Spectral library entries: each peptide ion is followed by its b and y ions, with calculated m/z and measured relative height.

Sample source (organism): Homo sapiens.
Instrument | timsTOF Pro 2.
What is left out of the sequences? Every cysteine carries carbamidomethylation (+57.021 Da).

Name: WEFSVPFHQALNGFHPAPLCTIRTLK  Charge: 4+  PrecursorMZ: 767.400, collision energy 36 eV
260.197	15	y2
316.129	100	b2
463.198	88	b3
551.326	73	y9^2
635.371	57	y11^2
649.298	63	b5
731.477	54	y6
830.899	88	b14^2
919.509	58	y16^2
1004.592	50	y8
1019.057	76	y18^2
1030.478	60	b8
1088.542	35	b19^2
1101.645	43	y9
1172.682	29	y10

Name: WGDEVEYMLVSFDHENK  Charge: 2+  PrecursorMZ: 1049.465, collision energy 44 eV
488.178	79	b4
527.257	79	y4
587.246	80	b5
642.284	40	y5
716.289	19	b6
789.353	56	y6
876.385	100	y7
879.352	42	b7
975.453	83	y8
1010.392	36	b8
1088.537	47	y9
1219.578	40	y10

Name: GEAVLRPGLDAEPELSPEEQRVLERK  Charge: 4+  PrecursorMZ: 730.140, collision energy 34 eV
258.108	31	b3
357.177	34	b4
447.264	48	b9^2
470.261	26	b5
504.777	33	b10^2
540.296	33	b11^2
604.817	60	b12^2
626.362	24	b6
642.357	46	y10^2
644.409	3	y5
685.873	20	y11^2
723.415	26	b7
742.415	28	y12^2
774.407	33	b15^2
780.436	20	b8
806.936	28	y13^2
855.463	100	y14^2
866.449	26	b17^2
893.520	15	b9
919.984	36	y15^2
955.503	14	y16^2
1008.547	3	b10
1079.584	11	b11
1098.069	34	y19^2
1146.595	26	y20^2
1208.627	24	b12

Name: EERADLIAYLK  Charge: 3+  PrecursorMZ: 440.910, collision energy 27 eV
260.197	43	y2
423.260	54	y3
494.297	65	y4
601.258	100	b5
607.381	60	y5
714.342	47	b6
898.463	71	b8

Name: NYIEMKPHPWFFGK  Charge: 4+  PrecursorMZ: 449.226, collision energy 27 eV
204.134	65	y2
351.203	58	y3
391.198	69	b3
498.271	53	y4
508.261	100	y8^2
520.240	53	b4
684.350	26	y5
702.350	73	y11^2
781.403	26	y6
1015.515	31	y8

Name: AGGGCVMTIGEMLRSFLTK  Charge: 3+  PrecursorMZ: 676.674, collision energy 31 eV
403.139	100	b5
502.208	36	b6
591.321	37	y10^2
633.248	15	b7
647.863	39	y11^2
698.387	36	y12^2
734.296	49	b8
763.907	15	y13^2
813.441	23	y14^2
893.457	39	y15^2
921.967	25	y16^2
950.478	41	y17^2
978.989	26	y18^2
995.571	25	y8
1181.635	43	y10
1294.719	23	y11

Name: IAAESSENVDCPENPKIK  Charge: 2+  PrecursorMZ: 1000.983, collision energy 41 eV
485.345	39	y4
599.388	53	y5
688.315	82	b7
825.483	39	y7
901.426	31	b9
985.514	100	y8
1016.453	42	b10
1100.541	38	y9
1199.609	25	y10
1313.652	39	y11
1529.726	7	y13

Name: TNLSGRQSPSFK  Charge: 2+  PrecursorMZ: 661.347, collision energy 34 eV
294.181	89	y2
329.182	100	b3
416.214	32	b4
478.266	73	y4
629.337	54	b6
693.357	43	y6
757.395	55	b7
844.427	93	b8
906.479	58	y8
993.511	74	y9
1028.512	81	b10
1106.595	35	y10
1175.580	61	b11

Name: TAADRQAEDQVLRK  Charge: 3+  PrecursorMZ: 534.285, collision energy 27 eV
322.216	31	y5^2
379.730	38	y6^2
416.298	18	y3
422.201	43	b8^2
444.251	30	y7^2
479.715	15	b9^2
515.366	31	y4
543.744	34	b10^2
593.278	33	b11^2
621.849	28	y10^2
643.316	22	b6
643.425	30	y5
679.363	34	y11^2
714.881	100	y12^2
750.400	33	y13^2
758.452	25	y6
843.396	37	b8
887.495	24	y7
958.422	16	b9
958.532	13	y8
1086.481	16	b10

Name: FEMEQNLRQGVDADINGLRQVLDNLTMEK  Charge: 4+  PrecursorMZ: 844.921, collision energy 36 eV
276.155	35	y2
277.118	57	b2
407.196	55	y3
408.159	79	b3
508.244	20	y4
524.748	47	b8^2
537.201	55	b4
588.777	39	b9^2
617.288	28	b10^2
665.260	25	b5
666.822	100	b11^2
724.335	17	b12^2
735.371	39	y6
759.854	44	b13^2
779.303	39	b6
815.933	74	y14^2
817.367	56	b14^2
850.398	71	y7
872.475	17	y15^2
892.387	20	b7
929.988	33	y16^2
963.482	9	y8
965.507	43	y17^2
1023.020	8	y18^2
1048.488	32	b8
1072.554	28	y19^2
1101.065	33	y20^2
1165.094	16	y21^2
1176.547	14	b9
1207.598	26	b21^2
1233.568	17	b10
1332.636	47	b11

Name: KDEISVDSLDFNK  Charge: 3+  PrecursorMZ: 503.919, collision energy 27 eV
262.129	36	y4^2
408.224	43	y3
486.256	48	b4
523.251	64	y4
573.288	100	b5
636.335	51	y5
672.356	43	b6
723.367	44	y6
787.383	42	b7
838.394	56	y7
874.415	45	b8
937.463	23	y8

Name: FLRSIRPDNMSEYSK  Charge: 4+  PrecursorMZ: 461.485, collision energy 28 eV
234.145	21	y2
397.208	64	y3
417.261	69	b3
435.769	31	b7^2
493.283	100	b8^2
526.251	38	y4
550.304	61	b9^2
613.283	69	y5
615.824	73	b10^2
617.377	48	b5
723.862	59	b12^2
744.323	30	y6
870.531	42	b7
985.558	34	b8